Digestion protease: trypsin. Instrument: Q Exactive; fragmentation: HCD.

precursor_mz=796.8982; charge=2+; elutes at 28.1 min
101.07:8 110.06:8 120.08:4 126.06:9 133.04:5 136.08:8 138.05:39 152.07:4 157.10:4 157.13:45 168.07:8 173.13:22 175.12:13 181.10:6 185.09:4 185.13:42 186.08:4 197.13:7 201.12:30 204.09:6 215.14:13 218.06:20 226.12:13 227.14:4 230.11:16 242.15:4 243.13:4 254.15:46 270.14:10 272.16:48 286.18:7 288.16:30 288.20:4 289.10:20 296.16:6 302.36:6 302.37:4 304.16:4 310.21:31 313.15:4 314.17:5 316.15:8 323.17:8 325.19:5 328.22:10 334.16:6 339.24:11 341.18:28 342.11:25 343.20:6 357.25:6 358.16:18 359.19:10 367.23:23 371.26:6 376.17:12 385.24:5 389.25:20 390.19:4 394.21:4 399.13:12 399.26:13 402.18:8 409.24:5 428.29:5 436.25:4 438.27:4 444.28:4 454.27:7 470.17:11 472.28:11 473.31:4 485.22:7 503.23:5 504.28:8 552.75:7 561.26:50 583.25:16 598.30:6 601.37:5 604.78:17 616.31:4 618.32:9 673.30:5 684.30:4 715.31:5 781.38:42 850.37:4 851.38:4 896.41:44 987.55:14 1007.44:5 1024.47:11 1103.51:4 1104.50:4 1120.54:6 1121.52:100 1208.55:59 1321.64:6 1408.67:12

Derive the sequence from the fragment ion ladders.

The uncharged mass of the precursor at m/z 796.8982 (2+) is 1591.782 Da.

Stepping through the y ions from the C-terminus, beginning from water plus a proton (19.018):
y1 175.12: +156.10 = R
y2 288.20: +113.08 = L/I
y3 389.25: +101.05 = T
y4 504.28: +115.03 = D
y5 618.32: +114.04 = N
y6 781.38: +163.06 = Y
y7 896.41: +115.03 = a gap consistent with D
y8 1024.47: +128.06 = Q
y9 1121.52: +97.05 = P
y10 1208.55: +87.03 = S
y11 1321.64: +113.09 = L/I
y12 1408.67: +87.03 = S
Last y ion to whole peptide (MH+): 184.12 = a gap (could be A + L/I, in either order)

b ladder, read from the N-terminal end, beginning with a proton (1.007):
b2 185.13: +184.12 = a gap (could be A + L/I, in either order)
b3 272.16: +87.03 = S
b4 385.24: +113.08 = L/I
b5 472.28: +87.04 = S

Putting the steps together: [gap 184.12]SLSPQ[gap 115.03]YNDTLR. This is not a full sequence. Any L could be I.

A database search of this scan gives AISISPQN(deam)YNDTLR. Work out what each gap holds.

184.12: AI, 184.121 by calculation
115.03: N(deam), 115.027 by calculation
Total: 1591.784 Da calculated, 1591.782 Da from the precursor.

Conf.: 0.99
Matched peaks:
- 101.07: imm(Q)
- 136.08: imm(Y)
- 157.10: SP-CO internal
- 157.13: a_2
- 173.13: IS-CO internal
- 175.12: y_1
- 185.09: SP internal
- 185.13: b_2
- 197.13: TL-H2O internal
- 201.12: IS internal
- 215.14: TL internal
- 226.12: PQ internal
- 254.15: b_3-H2O
- 270.14: SIS-H2O internal
- 272.16: b_3
- 288.16: SIS internal
- 288.20: y_2
- 313.15: SPQ internal
- 357.25: a_4
- 367.23: b_4-H2O
- 385.24: b_4
- 389.25: y_3
- 444.28: a_5
- 454.27: b_5-H2O
- 472.28: b_5
- 504.28: y_4
- 552.75: y_9-NH3^2+
- 561.26: y_9^2+
- 604.78: y_10^2+
- 618.32: y_5
- 781.38: y_6
- 896.41: y_7
- 1007.44: y_8-NH3
- 1024.47: y_8
- 1103.51: y_9-H2O
- 1104.50: y_9-NH3
- 1121.52: y_9
- 1208.55: y_10
- 1321.64: y_11
- 1408.67: y_12